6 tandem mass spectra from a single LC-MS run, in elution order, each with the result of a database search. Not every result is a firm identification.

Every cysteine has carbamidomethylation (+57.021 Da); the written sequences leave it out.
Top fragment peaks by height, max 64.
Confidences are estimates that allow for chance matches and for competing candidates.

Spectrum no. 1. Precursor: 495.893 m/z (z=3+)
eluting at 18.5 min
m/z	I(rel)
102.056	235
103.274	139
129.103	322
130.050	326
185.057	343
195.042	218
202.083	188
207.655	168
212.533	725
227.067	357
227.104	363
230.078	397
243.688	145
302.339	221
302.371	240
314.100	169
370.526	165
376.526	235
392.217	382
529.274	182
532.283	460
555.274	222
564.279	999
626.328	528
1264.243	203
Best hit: [Acetyl]-SDNPEM[Oxidation]KPHGTSK (highly likely, 90%)
PTMs: acetylation on the N-terminus and oxidation on M6
Matched peaks: 102.056 a1 | 129.103 y1-H2O | 130.050 b1 | 202.083 internal DN-CO | 227.067 b2-H2O | 227.104 internal PE | 230.078 internal DN | 392.217 y4 | 529.274 y5 | 532.283 y10-CH4SO^2 | 555.274 y10-H2O^2 | 564.279 y10^2 | 626.328 y6

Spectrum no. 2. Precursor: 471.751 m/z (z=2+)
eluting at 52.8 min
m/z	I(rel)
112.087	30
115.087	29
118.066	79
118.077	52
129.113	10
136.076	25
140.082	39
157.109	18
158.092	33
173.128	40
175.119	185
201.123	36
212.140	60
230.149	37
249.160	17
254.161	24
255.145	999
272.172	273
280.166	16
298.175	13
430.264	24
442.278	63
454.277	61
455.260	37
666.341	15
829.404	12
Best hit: IYYNELK (highly likely, 90%)
PTMs: none
Matched peaks: 136.076 Imm-Y | 249.160 a2 | 666.341 y5 | 829.404 y6

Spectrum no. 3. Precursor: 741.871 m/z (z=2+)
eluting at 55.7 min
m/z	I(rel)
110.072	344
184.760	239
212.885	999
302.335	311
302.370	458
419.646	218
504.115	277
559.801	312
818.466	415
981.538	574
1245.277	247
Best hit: SGGYHYTQSTLLR (highly likely, 90%)
PTMs: none
Matched peaks: 110.072 Imm-H | 559.801 y9^2 | 818.466 y7 | 981.538 y8

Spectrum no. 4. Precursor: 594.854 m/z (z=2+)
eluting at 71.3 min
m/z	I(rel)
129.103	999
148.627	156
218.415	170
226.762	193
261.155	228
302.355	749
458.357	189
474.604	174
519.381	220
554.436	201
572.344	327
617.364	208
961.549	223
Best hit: KVEFLPTLNK (highly likely, 90%)
PTMs: none
Matched peaks: 129.103 y1-H2O | 261.155 y2 | 572.344 y5 | 617.364 b5 | 961.549 y8

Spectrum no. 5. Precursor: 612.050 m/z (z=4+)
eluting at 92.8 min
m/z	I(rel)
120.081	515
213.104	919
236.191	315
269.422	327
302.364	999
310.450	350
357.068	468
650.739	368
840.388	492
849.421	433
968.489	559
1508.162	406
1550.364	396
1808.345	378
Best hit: IKDSFNGSDWEVVKEEMIYR (about even, 60%)
Matched peaks: 120.081 Imm-F | 840.388 y6 | 849.421 b8 | 968.489 y7

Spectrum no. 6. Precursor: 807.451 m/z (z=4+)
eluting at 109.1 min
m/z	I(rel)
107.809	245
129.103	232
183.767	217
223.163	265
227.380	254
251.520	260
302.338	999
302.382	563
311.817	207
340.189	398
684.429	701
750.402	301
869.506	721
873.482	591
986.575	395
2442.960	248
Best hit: KPVSFSNILLGACLNLSEVTTLGQPLEVVK (about even, 60%)
Matched peaks: 129.103 y1-H2O | 340.189 internal PLE | 684.429 y6 | 869.506 y8 | 873.482 b8 | 986.575 b9

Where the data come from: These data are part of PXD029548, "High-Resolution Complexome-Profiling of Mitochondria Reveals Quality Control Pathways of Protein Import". Material from Saccharomyces cerevisiae was analysed. Mitochondria (1 mg) isolated by differential centrifugation, solubilised in 1% digitonin, separated by blue native gradient PAGE, cryo-sliced (300 µm); slices digested and analysed by LC-MS/MS on an Orbitrap Exploris 480. Sample details: material: isolated mitochondria; extract: digitonin-solubilised protein complexes, blue native gel slice; fraction: gel slice 113. Enzymatic digestion was performed using trypsin. Instrument for these spectra: Orbitrap Exploris 480.